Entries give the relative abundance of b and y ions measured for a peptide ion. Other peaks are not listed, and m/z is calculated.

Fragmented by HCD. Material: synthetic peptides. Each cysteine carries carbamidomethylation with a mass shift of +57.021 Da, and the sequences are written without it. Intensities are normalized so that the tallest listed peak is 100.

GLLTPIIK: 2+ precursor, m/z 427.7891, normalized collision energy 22
708.47 | 1 = b7
684.47 | 100 = y6
595.38 | 1 = b6
571.38 | 43 = y5
470.33 | 28 = y4
399.28 | 1 = y7++
385.24 | 4 = b4
373.28 | 1 = y3
342.74 | 7 = y6++
286.19 | 1 = y5++
284.20 | 8 = b3
260.20 | 3 = y2
235.67 | 1 = y4++
171.11 | 34 = b2
147.11 | 4 = y1

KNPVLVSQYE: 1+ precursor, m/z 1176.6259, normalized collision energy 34
1029.57 | 16 = b9
934.49 | 33 = y8
866.51 | 32 = b8
651.42 | 100 = b6
625.28 | 9 = y5
552.35 | 73 = b5
526.21 | 8 = y4
439.27 | 49 = b4
439.18 | 7 = y3
340.20 | 9 = b3
311.12 | 29 = y2
243.15 | 57 = b2
148.06 | 7 = y1

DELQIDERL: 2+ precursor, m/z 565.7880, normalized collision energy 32
886.50 | 39 = y7
773.42 | 85 = y6
645.36 | 85 = y5
532.27 | 60 = y4
486.22 | 5 = b4
417.25 | 74 = y3
387.21 | 2 = y6++
358.16 | 17 = b3
288.20 | 10 = y2
245.08 | 100 = b2
132.10 | 3 = y1